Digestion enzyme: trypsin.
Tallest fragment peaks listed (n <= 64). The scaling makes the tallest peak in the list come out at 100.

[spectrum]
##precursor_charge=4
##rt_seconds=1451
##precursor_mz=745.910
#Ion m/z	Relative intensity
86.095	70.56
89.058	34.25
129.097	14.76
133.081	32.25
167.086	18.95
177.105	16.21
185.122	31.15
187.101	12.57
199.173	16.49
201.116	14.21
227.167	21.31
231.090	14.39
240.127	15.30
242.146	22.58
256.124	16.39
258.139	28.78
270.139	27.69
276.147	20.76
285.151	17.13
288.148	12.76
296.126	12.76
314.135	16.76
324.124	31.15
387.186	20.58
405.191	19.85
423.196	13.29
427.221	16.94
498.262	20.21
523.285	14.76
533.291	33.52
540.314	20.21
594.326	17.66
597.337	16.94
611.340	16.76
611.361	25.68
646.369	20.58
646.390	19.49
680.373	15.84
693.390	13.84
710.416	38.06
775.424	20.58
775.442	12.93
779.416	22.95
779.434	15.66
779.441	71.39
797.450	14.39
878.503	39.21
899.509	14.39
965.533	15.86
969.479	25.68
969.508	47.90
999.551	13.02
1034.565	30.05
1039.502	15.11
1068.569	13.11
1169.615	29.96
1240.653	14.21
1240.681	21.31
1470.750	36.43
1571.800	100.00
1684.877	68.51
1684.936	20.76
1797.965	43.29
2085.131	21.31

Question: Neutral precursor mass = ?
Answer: By the relation M = (m/z − 1.00728) × 4, M is 2979.611 Da.

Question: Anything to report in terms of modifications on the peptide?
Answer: Yes, list carbamidomethylation on H21.

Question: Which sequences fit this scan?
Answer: IALQNAVSVSSLLLTTEATVH(cam)EIKEEK (highly likely, 85%); alternatively something unlisted (less likely, 15%)

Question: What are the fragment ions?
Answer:
86.095,immonium L/I
387.186,y3-H2O+
405.191,y3+
423.196,VH(cam)E internal
523.285,b5-NH3+
533.291,y4+
540.314,b5+
594.326,b6-NH3+
611.361,b6+
646.369,y5+
693.390,b7-NH3+
710.416,b7+
775.424,y6+
779.441,b8-H2O+
797.450,b8+
878.503,b9-H2O+
965.533,b10-H2O+
969.508,y7+
999.551,y17++
1068.569,y8+
1169.615,y9+
1240.653,y10+
1470.750,y12+
1571.800,y13+
1684.877,y14+
1797.965,y15+
2085.131,y18+

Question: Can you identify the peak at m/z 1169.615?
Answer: You are looking at y9+ at m/z 1169.615, which corresponds to the last 9 residues (TVHEIKEEK), charge 1+.